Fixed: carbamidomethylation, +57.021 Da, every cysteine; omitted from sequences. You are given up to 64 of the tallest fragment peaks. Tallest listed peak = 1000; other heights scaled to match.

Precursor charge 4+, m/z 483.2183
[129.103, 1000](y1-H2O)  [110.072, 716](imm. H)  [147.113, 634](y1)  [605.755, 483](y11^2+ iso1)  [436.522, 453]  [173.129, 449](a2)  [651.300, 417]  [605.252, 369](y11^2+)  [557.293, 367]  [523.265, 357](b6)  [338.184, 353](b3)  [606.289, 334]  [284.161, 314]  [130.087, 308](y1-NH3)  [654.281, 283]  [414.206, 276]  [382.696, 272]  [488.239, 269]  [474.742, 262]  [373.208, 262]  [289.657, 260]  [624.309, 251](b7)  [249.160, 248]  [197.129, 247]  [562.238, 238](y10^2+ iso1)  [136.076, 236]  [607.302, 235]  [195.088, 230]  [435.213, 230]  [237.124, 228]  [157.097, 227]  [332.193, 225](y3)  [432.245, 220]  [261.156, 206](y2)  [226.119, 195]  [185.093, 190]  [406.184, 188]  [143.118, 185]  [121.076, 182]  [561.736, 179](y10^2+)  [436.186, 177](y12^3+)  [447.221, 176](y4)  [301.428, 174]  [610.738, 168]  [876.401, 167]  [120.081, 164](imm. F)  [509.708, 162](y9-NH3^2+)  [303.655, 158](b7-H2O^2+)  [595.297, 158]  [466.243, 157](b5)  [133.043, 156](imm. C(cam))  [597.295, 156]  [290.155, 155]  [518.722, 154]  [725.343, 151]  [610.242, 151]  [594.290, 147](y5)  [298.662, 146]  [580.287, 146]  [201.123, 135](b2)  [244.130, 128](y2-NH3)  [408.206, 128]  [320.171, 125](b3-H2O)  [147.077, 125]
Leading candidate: SIHGAGTPSSCGSHFDANK, 99%
Molecular formula: C79H120N26O29S | Monoisotopic mass: 1928.8435 Da | Bonds covered: 12 of 18 | Neutral mass: 1928.844 Da | Residues whose order the peaks leave open: S1-I2, G4-A5, S10-H14

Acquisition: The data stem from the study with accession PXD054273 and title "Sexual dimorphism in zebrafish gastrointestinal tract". Organism of origin: Danio rerio. Recorded for this sample: material: gastrointestinal tract. For digestion, trypsin was used. Instrument used: Q Exactive HF. Fragmentation used: HCD.